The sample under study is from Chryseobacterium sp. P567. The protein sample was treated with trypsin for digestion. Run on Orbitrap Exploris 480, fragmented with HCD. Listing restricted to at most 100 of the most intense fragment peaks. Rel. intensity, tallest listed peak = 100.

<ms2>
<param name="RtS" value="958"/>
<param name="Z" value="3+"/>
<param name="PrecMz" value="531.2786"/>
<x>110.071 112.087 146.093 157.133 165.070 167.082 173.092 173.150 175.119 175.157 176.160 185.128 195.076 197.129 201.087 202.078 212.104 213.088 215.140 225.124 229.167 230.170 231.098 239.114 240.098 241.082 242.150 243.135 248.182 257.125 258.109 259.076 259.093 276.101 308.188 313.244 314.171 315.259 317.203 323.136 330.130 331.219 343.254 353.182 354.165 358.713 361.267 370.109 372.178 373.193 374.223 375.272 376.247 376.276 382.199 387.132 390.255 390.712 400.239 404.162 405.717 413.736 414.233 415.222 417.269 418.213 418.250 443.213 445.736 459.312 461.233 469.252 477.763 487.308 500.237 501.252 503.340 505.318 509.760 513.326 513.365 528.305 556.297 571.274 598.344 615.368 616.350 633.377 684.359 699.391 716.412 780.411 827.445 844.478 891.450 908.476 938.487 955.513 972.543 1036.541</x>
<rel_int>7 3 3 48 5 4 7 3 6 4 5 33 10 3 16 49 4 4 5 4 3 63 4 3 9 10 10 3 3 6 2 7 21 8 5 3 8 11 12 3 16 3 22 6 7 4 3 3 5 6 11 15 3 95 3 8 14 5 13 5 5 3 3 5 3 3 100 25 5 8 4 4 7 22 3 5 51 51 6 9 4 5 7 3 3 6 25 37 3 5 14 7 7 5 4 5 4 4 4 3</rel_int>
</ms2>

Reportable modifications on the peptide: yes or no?
Yes, modified as follows: oxidation on M8 and a TMT 6/10/11-plex tag on K11.

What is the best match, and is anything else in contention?
LAEEIQQM(+15.99)QEK(+229.16), probability 0.99

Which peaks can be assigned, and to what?
157.133: a2, 185.128: b2, 230.170: whole tag, 308.188: y3-H2O^2, 314.171: b3, 330.130: internal AEE, 354.165: internal EEI-H2O, 358.713: y4-CH4SO^2, 372.178: internal EEI, 376.276: y1, 382.199: y4-NH3^2, 390.712: y4^2, 404.162: internal QQM(+15.99), 443.213: b4, 445.736: y5-H2O^2, 487.308: y2-H2O, 500.237: internal EEIQ, 505.318: y2, 509.760: y6-H2O^2, 528.305: a5, 556.297: b5, 615.368: y3-H2O, 616.350: y3-NH3, 633.377: y3, 684.359: b6, 716.412: y4-CH4SO, 780.411: y4, 844.478: y5-CH4SO, 891.450: y5-NH3, 908.476: y5